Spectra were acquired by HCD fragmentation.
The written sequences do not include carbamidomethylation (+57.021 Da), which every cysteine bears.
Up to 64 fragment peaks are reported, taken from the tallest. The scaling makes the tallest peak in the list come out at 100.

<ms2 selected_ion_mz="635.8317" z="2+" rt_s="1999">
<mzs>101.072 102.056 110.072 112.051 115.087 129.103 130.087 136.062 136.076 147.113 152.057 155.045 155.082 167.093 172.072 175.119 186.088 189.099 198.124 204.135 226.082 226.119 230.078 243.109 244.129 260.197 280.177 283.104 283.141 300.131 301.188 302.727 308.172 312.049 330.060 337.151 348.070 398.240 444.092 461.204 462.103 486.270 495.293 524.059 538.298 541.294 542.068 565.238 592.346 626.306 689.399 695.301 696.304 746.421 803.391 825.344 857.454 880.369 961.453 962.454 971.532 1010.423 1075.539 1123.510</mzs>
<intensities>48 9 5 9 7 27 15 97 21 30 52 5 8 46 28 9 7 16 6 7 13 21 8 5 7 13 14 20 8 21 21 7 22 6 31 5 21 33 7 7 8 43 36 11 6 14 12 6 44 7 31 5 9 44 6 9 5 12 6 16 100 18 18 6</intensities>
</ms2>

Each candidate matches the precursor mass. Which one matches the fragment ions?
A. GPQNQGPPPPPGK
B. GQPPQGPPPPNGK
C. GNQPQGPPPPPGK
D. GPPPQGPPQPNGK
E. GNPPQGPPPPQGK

Chosen: C (GNQPQGPPPPPGK). Matched b and y ions: 10 for A, 4 for B, 12 for C, 3 for D and 3 for E.

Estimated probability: 99%
Peak annotations: {"971.53": "y10", "101.07": "immonium Q", "746.42": "y8", "592.35": "y6", "486.27": "y10^2", "495.29": "y5", "398.24": "y4", "689.40": "y7", "147.11": "y1", "172.07": "b2", "129.10": "y1-18", "301.19": "y3", "226.12": "int QP", "300.13": "b3", "283.10": "b3-17", "130.09": "y1-17", "155.08": "int GP", "283.14": "int PQG", "204.14": "y2", "186.09": "int QG", "198.12": "int QP-28", "565.24": "b6-17", "857.45": "y9-17", "155.05": "b2-17", "243.11": "int NQ"}